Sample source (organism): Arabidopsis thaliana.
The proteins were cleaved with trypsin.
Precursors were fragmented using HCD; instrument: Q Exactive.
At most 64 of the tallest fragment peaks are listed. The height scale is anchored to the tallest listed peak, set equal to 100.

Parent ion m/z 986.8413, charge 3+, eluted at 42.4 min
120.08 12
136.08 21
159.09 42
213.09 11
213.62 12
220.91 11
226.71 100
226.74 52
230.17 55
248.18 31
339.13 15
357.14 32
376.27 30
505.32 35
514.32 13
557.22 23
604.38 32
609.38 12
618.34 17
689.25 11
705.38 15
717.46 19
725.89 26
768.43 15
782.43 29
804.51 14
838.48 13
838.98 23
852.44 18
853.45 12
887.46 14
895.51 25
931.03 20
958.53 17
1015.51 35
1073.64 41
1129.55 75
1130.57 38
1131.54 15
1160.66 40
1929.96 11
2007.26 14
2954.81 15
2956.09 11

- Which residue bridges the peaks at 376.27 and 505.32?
  The peaks are 129.05 apart, matching glutamate (E) with residue mass 129.04.

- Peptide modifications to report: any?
  Reportable modification: yes; a TMT 6/10/11-plex tag on the N-terminus and a TMT 6/10/11-plex tag on K24.

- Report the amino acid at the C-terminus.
  It is lysine (K).

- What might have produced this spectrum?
  [TMT6plex]-MSVASFYNPGSDAEISPATSLVEK[TMT6plex]
P(correct): 99%

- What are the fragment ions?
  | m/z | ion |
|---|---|
| 120.08 | Imm-F |
| 136.08 | Imm-Y |
| 230.17 | whole tag |
| 357.14 | internal PGSD |
| 376.27 | y1 |
| 505.32 | y2 |
| 557.22 | internal PGSDAE |
| 604.38 | y3 |
| 618.34 | b4 |
| 705.38 | b5 |
| 717.46 | y4 |
| 852.44 | b6 |
| 853.45 | b6 isotope |
| 1015.51 | b7 |
| 1073.64 | y8 |
| 1129.55 | b8 |
| 1160.66 | y9 |

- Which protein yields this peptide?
  1-aminocyclopropane-1-carboxylate oxidase 2 (ACO2, Q41931), residues 248 to 271 (shared; other genes: 2).

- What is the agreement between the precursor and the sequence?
  Theoretical m/z 986.8439; mass error -2.6 ppm.

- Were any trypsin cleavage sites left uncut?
  Missed sites: 0.

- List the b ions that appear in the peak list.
  b4, b5, b6, b7 and b8.